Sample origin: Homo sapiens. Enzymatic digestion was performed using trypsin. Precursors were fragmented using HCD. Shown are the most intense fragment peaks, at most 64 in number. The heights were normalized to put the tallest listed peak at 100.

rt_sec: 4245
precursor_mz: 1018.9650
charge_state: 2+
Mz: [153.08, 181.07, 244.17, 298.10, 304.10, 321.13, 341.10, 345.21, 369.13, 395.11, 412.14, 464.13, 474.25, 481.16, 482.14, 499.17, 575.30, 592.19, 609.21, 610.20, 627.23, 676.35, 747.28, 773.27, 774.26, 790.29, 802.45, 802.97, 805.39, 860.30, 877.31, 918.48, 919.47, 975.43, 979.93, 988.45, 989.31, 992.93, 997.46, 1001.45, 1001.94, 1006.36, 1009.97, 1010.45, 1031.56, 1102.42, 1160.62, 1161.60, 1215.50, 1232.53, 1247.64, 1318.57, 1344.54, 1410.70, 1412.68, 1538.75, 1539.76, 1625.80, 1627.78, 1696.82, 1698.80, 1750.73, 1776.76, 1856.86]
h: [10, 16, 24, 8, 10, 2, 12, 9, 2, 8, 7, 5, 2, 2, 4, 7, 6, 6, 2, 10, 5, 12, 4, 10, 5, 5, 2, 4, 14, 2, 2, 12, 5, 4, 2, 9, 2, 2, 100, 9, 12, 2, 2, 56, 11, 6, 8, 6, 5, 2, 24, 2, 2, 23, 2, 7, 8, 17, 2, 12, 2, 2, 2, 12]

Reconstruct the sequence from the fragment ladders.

The precursor ion at m/z 1018.9650 carries charge 2+, so its neutral mass is 2035.915 Da.

y fragments, read from the C-terminus, starting with one water and one proton (19.018):
y2 244.17: +225.15 = a gap that could be K + P
y3 345.21: +101.04 = T
y4 474.25: +129.04 = E
y5 575.30: +101.05 = T
y6 676.35: +101.05 = T
y7 805.39: +129.04 = E
y8 918.48: +113.09 = L/I
y9 1031.56: +113.08 = L/I
y10 1160.62: +129.06 = E
y11 1247.64: +87.02 = S
y12 1410.70: +163.06 = Y
y13 1538.75: +128.05 = Q
y14 1625.80: +87.05 = S
y15 1696.82: +71.02 = A
y16 1856.86: +160.04 = C(+57.02)
Interval from the last y ion to the full peptide (MH+): 180.06 = H with the terminal +43.01

b-ion ladder, read starting at the N-terminus, from a single proton (1.007):
b1 181.07: +180.06 = H with the terminal +43.01
b2 341.10: +160.03 = C(+57.02)
b3 412.14: +71.04 = A
b4 499.17: +87.03 = S
b5 627.23: +128.06 = Q
b6 790.29: +163.06 = Y
b8 1006.36: +216.07 = a gap that could be D + T, or E + S
b10 1232.53: +226.17 = a mass that would fit L/I + L/I

These steps get as far as [Carbamyl]-HC[Carbamidomethyl]ASQYSELLETTET[gap 225.15], leaving the gaps open. L stands for leucine or isoleucine, which have the same mass.

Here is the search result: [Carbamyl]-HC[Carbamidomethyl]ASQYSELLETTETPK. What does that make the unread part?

225.15 = PK (calculated 225.148)
Peptide mass: 2035.916 Da (calculated).

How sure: 0.99
Peaks accounted for:
precursor-NH3²⁺ 1010.45
y11 1247.64
y2 244.17
y12 1410.70
y14 1625.80
b1 181.07
y7 805.39
y8 918.48
y15 1696.82
y6 676.35
b2 341.10
y16 1856.86
y9 1031.56
b6-NH3 773.27
a1 153.08
b5-NH3 610.20
y3 345.21
y10 1160.62
y13 iso1 1539.76
b3 412.14
y13 1538.75
b4 499.17
b9-NH3 1102.42
y5 575.30
b6 790.29
b5 627.23
b10-NH3 1215.50
b11-NH3 1344.54
y4 474.25
b10 1232.53
b4-H2O 481.16
b5-H2O 609.21
b8 1006.36
b7-NH3 860.30